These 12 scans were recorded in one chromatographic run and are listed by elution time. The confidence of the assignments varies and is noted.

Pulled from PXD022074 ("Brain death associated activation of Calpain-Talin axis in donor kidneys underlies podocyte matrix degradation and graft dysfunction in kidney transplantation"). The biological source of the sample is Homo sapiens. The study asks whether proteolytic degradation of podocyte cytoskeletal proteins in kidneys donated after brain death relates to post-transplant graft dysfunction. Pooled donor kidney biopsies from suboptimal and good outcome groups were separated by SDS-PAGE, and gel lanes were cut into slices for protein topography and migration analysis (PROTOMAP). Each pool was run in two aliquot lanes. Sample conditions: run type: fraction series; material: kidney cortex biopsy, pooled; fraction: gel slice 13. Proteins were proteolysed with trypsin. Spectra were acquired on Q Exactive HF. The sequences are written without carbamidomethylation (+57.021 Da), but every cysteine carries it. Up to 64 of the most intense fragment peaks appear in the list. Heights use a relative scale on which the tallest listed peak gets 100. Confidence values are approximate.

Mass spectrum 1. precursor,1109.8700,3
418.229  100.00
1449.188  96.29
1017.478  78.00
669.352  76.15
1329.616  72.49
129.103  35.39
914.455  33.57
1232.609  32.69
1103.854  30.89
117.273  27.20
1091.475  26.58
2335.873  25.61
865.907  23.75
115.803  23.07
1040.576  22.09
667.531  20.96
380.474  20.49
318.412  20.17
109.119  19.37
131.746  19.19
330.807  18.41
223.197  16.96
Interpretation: KTEAPAAPAAQETKSDGAPASDSKPGSSEAAPSSK isolated at M+1
ID confidence: 0.60
Fragment annotation: y1-H2O = 129.10, y4 = 418.23, b7 = 669.35, y19++ = 865.91, y11 = 1017.48, parent-NH3+++ = 1103.85, y13 = 1232.61, y28++ = 1329.62, y31++ = 1449.19

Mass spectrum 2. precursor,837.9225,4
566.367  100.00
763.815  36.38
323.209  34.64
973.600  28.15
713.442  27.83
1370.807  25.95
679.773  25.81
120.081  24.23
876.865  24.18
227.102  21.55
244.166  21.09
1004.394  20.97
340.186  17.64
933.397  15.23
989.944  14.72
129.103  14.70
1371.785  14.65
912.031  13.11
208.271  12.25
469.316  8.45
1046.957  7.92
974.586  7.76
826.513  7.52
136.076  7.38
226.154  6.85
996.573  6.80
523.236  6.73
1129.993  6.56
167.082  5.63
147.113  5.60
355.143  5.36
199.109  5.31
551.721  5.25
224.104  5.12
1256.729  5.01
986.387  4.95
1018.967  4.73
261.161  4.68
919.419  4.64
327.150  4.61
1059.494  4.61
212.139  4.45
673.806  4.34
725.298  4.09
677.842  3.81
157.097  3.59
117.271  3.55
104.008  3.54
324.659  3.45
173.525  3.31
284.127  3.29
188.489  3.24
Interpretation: no peptide assigned

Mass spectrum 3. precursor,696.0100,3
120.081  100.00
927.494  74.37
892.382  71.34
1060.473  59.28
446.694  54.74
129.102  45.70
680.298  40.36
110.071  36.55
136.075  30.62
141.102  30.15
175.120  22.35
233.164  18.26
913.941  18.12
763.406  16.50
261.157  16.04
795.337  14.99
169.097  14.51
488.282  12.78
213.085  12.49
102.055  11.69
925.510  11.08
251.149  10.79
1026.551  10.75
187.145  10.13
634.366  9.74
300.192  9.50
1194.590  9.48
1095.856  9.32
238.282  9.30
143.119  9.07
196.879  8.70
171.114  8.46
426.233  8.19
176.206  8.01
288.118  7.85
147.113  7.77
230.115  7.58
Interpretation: no reliable match

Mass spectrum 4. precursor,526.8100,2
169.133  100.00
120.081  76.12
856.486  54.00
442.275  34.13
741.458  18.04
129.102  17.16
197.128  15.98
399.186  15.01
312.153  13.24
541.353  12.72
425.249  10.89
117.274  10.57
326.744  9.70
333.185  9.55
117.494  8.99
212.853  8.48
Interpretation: [Delta:H(2)C(2)]-AVDSLVPIGR
ID confidence: 0.85
Cleavages seen: 4 of 9; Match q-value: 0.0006
Fragment annotation: a2 = 169.13, b2 = 197.13, b3 = 312.15, b4 = 399.19, y4-NH3 = 425.25, y4 = 442.28, y7 = 741.46, y8 = 856.49

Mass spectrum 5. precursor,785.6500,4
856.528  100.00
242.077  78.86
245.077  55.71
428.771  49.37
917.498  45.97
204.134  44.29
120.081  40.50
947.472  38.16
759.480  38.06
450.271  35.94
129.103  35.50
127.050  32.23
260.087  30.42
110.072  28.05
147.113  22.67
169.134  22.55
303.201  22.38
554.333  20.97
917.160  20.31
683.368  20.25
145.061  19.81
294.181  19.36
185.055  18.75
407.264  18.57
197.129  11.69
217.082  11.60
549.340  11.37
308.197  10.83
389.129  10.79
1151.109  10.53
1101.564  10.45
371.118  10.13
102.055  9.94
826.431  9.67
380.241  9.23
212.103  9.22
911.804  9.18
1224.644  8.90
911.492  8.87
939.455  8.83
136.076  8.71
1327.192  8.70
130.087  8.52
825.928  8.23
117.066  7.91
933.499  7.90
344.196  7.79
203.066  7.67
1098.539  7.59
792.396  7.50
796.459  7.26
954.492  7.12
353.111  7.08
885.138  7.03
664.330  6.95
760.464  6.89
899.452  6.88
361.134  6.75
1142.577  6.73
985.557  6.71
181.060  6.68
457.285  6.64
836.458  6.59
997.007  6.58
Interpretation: GSDEPPVFLEIHYKGSPN[Deamidated]ANEPPLVFVGK isolated at M+1
ID confidence: 0.40
Other candidates: GSDEPPVFLEIHYKGSPNAN[Deamidated]EPPLVFVGK isolated at M+1 (confidence 0.35); GSDEPPVFLEIHYKGSPNANEPPLVFVGK isolated at M+2 (confidence 0.15)
A deamidated peptide is hard to tell from a heavier isotope of the unmodified one.
Fragment annotation (first sequence): immonium E = 102.06, immonium H = 110.07, a2 = 117.07, immonium F = 120.08, b2-H2O = 127.05, y1-H2O = 129.10, y1-NH3 = 130.09, immonium Y = 136.08, b2 = 145.06, y1 = 147.11, internal PV-CO = 169.13, internal SD-H2O = 185.06, internal PV = 197.13, internal SD = 203.07, y2 = 204.13, internal DE-CO = 217.08, b3-H2O = 242.08, internal DE = 245.08, b3 = 260.09, internal PPV = 294.18, y3 = 303.20, internal PPL = 308.20, internal PVF = 344.20, a4 = 361.13, b4-H2O = 371.12, y7++ = 380.24, b4 = 389.13, internal PPLV = 407.26, y8++ = 428.77, y4 = 450.27, y5 = 549.34, internal PPVFL = 554.33, y7 = 759.48, y8 = 856.53, y24+++ = 885.14, y25+++ = 917.50, y24++ = 1327.19

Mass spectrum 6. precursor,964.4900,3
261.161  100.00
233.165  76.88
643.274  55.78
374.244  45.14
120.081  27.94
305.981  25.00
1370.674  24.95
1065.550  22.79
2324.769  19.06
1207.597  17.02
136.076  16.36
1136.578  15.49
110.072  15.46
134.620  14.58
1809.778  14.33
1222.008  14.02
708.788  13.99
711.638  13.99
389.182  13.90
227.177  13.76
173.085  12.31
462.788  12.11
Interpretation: LFLLADEVYQDNVYAAGSQFHSFKK isolated at M+1
ID confidence: 0.55
Fragment annotation: immonium H = 110.07, immonium F = 120.08, immonium Y = 136.08, internal LL = 227.18, a2 = 233.17, b2 = 261.16, b3 = 374.24, y9 = 1065.55, y10 = 1136.58, y12 = 1370.67

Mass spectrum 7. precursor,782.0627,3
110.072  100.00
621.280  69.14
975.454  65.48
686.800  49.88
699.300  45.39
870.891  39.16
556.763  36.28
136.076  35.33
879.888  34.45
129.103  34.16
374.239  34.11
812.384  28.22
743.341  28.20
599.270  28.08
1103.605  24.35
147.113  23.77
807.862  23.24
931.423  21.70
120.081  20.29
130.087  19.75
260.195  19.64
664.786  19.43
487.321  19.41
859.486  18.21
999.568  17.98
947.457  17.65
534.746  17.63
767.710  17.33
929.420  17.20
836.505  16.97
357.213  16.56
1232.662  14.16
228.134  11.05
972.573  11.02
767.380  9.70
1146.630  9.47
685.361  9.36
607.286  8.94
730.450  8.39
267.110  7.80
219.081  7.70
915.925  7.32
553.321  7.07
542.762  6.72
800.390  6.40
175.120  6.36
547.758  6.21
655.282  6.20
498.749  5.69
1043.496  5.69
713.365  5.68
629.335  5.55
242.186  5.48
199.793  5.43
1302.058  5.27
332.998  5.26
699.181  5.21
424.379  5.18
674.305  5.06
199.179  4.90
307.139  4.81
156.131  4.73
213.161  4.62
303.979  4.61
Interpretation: [Delta:H(2)C(2)]-TREGNDLYHEMIESGVINLK
ID confidence: 0.50
Fragment annotation: immonium H = 110.07, y1-H2O = 129.10, y1-NH3 = 130.09, immonium Y = 136.08, y1 = 147.11, internal VI = 213.16, internal IN = 228.13, y2-H2O = 242.19, y2 = 260.20, internal HE = 267.11, y3-NH3 = 357.21, y3 = 374.24, y4 = 487.32, b9-H2O++ = 547.76, b9++ = 556.76, b10++ = 621.28, y12++ = 685.36, b11++ = 686.80, b6 = 699.30, y7 = 730.45, b12++ = 743.34, b13++ = 807.86, b7 = 812.38, y8 = 859.49, b15-H2O++ = 870.89, b15++ = 879.89, b16++ = 929.42, a8 = 947.46, y9 = 972.57, b8 = 975.45, y10 = 1103.61, y11 = 1232.66

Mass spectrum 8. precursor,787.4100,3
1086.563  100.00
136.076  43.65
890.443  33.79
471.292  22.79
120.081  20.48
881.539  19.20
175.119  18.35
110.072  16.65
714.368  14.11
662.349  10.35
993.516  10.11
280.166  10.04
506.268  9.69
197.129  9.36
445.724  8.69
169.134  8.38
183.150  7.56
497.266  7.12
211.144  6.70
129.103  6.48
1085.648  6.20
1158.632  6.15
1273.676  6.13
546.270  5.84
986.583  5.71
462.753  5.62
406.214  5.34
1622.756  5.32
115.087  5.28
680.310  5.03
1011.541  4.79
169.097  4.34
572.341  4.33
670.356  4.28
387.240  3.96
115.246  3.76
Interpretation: SCGKLPAPLSYVPVPMTGLTDR isolated at M+1
ID confidence: 0.90
Elemental formula: C104H171N27O31S2; Cleavages seen: 9 of 21; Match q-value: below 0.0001
Fragment annotation: immonium Y = 136.08, internal PA = 169.10, internal VP-CO = 169.13, y1 = 175.12, internal LP-CO = 183.15, internal VP = 197.13, internal LP = 211.14, b8++ = 406.21, y8++ = 445.72, b9++ = 462.75, b10-H2O++ = 497.27, b10++ = 506.27, b5 = 546.27, y6 = 662.35, b7 = 714.37, y8 = 890.44, b10-H2O = 993.52, b10 = 1011.54, y10 = 1086.56, b12 = 1273.68

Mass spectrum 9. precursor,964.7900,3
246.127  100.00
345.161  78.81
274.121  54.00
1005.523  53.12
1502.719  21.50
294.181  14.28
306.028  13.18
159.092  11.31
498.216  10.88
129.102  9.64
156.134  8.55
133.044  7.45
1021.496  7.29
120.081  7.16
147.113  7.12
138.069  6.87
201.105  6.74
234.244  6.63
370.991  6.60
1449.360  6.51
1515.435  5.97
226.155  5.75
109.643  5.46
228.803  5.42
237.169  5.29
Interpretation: CIAVGESDGSIWNPDGIDPKELEDFK isolated at M+1
ID confidence: 0.55
Fragment annotation: immonium F = 120.08, y1-H2O = 129.10, a1 = 133.04, y1 = 147.11, immonium W = 159.09, internal PK = 226.16, a2 = 246.13, b2 = 274.12, y2 = 294.18, b3 = 345.16, internal PDGID = 498.22, y8 = 1005.52, y18-H2O++ = 1021.50, y13 = 1502.72

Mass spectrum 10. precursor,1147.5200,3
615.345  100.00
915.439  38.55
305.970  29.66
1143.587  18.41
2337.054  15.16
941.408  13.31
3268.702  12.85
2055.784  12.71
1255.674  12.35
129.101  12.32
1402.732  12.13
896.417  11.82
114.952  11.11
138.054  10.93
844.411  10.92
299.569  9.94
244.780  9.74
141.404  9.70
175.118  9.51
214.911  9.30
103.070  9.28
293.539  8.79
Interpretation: FFKSDFEEN[Deamidated]GSM[Oxidation]DNVCLFLNLANDPTIER isolated at M+1
ID confidence: 0.45
Other candidates: FFKSDFEENGSM[Oxidation]DN[Deamidated]VCLFLNLANDPTIER isolated at M+1 (confidence 0.10); FFKSDFEENGSM[Oxidation]DNVCLFLNLANDPTIER isolated at M+2 (confidence 0.05)
A deamidated peptide is hard to tell from a heavier isotope of the unmodified one.
Fragment annotation (first sequence): y1 = 175.12, y5 = 615.35, y7 = 844.41, y8 = 915.44, y11 = 1255.67, y12 = 1402.73

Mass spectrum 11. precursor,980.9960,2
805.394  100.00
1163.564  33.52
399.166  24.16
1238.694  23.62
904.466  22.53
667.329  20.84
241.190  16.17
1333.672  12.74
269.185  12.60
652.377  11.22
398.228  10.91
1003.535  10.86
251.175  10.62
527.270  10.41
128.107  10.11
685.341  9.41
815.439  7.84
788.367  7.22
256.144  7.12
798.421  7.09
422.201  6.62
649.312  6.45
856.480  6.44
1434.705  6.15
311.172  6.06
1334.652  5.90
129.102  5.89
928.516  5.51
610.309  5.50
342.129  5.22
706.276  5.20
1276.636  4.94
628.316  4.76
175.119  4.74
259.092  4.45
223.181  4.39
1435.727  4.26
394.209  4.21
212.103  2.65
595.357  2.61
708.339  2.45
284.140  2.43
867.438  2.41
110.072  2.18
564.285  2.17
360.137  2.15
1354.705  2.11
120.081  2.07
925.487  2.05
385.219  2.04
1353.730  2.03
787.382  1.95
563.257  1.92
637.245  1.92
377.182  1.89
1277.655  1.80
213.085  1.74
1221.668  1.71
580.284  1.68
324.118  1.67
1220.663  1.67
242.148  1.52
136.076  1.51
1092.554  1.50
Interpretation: [Acetyl]-LLEETGICVVPGSGFGQR
ID confidence: 0.85
Elemental formula: C85H137N23O28S; Cleavages seen: 12 of 17; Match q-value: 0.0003
Fragment annotation: immonium F = 120.08, a1 = 128.11, y1 = 175.12, a2 = 241.19, b2-H2O = 251.18, internal EE = 259.09, b2 = 269.19, internal EET-H2O = 342.13, internal EET = 360.14, b3 = 398.23, b4 = 527.27, y5 = 564.29, b5-H2O = 610.31, b5 = 628.32, y13++ = 667.33, b6 = 685.34, y7 = 708.34, y8-H2O = 787.38, y8-NH3 = 788.37, b7 = 798.42, y8 = 805.39, y9 = 904.47, y10 = 1003.54, y11 = 1163.56, y12 = 1276.64, y13 = 1333.67, y14 = 1434.71

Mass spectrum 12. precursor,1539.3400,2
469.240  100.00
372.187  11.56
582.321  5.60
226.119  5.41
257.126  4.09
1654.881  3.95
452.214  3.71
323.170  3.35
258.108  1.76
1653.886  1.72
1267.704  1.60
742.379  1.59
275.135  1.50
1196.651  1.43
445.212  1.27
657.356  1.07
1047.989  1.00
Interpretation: ALQEALVLSDRAPFAAPSPFAELVLPPQQ isolated at M+2
ID confidence: 0.90
Elemental formula: C142H223N35O41; Cleavages seen: 7 of 28; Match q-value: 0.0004
Fragment annotation: internal PQ = 226.12, y2-H2O = 257.13, y2-NH3 = 258.11, y2 = 275.14, internal PPQ = 323.17, y3 = 372.19, y4-NH3 = 452.21, y4 = 469.24, y5 = 582.32, internal PFAELV = 657.36, b11 = 1196.65, b12 = 1267.70, b16 = 1653.89, b16 isotope = 1654.88